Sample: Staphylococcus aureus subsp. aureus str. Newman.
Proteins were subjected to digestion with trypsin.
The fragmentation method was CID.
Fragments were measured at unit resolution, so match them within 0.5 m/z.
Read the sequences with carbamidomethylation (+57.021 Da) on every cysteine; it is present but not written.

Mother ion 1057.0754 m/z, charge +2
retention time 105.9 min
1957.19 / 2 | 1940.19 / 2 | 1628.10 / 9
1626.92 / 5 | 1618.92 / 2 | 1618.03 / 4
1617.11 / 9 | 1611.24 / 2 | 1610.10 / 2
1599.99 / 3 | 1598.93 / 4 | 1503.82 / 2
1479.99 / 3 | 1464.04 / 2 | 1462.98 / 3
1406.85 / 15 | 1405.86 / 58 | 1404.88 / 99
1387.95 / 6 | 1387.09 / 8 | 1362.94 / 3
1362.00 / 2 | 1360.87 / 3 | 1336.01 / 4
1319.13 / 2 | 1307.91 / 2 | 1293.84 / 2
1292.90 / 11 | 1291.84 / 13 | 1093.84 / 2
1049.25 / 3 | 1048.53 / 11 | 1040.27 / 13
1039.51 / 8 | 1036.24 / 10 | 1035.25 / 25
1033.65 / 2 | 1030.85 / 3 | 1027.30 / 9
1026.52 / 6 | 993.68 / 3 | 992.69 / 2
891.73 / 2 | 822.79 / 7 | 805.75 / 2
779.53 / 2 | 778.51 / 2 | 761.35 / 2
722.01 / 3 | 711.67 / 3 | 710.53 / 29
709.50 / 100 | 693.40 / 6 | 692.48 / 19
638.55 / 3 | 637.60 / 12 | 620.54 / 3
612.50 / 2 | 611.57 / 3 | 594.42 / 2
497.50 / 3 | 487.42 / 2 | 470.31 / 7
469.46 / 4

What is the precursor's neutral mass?
By the relation M = (m/z − 1.00728) × 2, M is 2112.136 Da.

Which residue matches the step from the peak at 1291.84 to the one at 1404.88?
Taking the difference yields 113.04, in agreement with leucine or isoleucine (L/I), residue mass 113.08.

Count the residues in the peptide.
A total of 19 residues.

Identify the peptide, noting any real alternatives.
RLNLPDLPTTTIGSFPQSR (0.99)

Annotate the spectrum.
| m/z | ion |
|---|---|
| 470.31 | y4-NH3 |
| 487.42 | y4 |
| 497.50 | b4 |
| 594.42 | b5 |
| 637.60 | y12-H2O++ |
| 692.48 | b6-NH3 |
| 693.40 | b6-NH3 isotope |
| 709.50 | b6 |
| 710.53 | b6 isotope |
| 761.35 | y7-NH3 |
| 778.51 | y7 |
| 822.79 | b7 |
| 1048.53 | precursor-H2O++ |
| 1291.84 | y12 |
| 1292.90 | y12 isotope |
| 1307.91 | a12 |
| 1336.01 | b12 |
| 1404.88 | y13 |
| 1405.86 | y13 isotope |
| 1462.98 | b14-NH3 |
| 1464.04 | b14-NH3 isotope |
| 1479.99 | b14 |
| 1610.10 | b15-NH3 |
| 1611.24 | b15-NH3 isotope |
| 1617.11 | y15 |
| 1618.03 | y15 isotope |
| 1626.92 | b15 |
| 1940.19 | y18-NH3 |
| 1957.19 | y18 |

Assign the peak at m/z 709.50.
m/z 709.50 represents b6, namely the first 6 residues (RLNLPD), charge 1+.

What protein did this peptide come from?
5-methyltetrahydropteroyltriglutamate--homocysteine methyltransferase (metE, A6QE38), residues 409 to 427.

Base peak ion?
Peak m/z 709.50 -> b6: the first 6 residues (RLNLPD), charge 1+.